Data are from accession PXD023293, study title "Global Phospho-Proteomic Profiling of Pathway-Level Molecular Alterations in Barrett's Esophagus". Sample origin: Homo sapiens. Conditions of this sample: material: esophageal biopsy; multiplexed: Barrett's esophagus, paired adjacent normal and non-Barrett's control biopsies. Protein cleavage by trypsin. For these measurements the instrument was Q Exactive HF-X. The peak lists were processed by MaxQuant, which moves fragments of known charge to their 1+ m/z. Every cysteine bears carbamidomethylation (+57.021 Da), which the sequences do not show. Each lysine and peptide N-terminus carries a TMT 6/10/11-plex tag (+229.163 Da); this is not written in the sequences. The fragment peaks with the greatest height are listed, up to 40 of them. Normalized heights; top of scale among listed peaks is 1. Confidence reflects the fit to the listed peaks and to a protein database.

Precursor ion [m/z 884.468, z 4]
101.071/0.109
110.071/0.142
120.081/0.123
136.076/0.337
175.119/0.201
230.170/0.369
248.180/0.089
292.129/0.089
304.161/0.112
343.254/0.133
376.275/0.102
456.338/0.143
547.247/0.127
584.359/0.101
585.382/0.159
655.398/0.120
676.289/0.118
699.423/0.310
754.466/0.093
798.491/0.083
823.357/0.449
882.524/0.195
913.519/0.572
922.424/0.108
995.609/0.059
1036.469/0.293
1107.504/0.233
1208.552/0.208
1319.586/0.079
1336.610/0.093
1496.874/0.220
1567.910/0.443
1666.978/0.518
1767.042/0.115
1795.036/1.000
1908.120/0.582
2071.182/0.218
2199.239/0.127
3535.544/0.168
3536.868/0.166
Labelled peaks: 175.119: y1; 304.161: y2; 547.247: y4; 676.289: y5; 823.357: y6; 922.424: y7; 1036.469: y8; 1107.504: y9; 1208.552: y10; 1336.610: y11; 343.254: b1; 456.338: b2; 585.382: b3; 699.423: b4; 798.491: b5; 913.519: b6; 1496.874: b9; 1567.910: b10; 1666.978: b11; 1795.036: b12; 1908.120: b13; 2071.182: b14; 2199.239: b15; 1319.586: y11-NH3; 1767.042: a12; 292.129: int YQ; 584.359: int PEK; 655.398: int PEKA; 754.466: int PEKAV; 882.524: int PEKAVQ; 101.071: immonium Q; 120.081: immonium F; 136.076: immonium Y; 230.170: tag ion
Call: LIENVDPEKAVQLYQQTANVFENEER (0.99)
PTMs: only the fixed ones; Formula: C150[13C]8H250N38[15N]2O51; Share of listed intensity explained: 92%; From protein: Gamma-soluble NSF attachment protein (NAPG, Q99747); Residues: 124-149; Protein's organism: Homo sapiens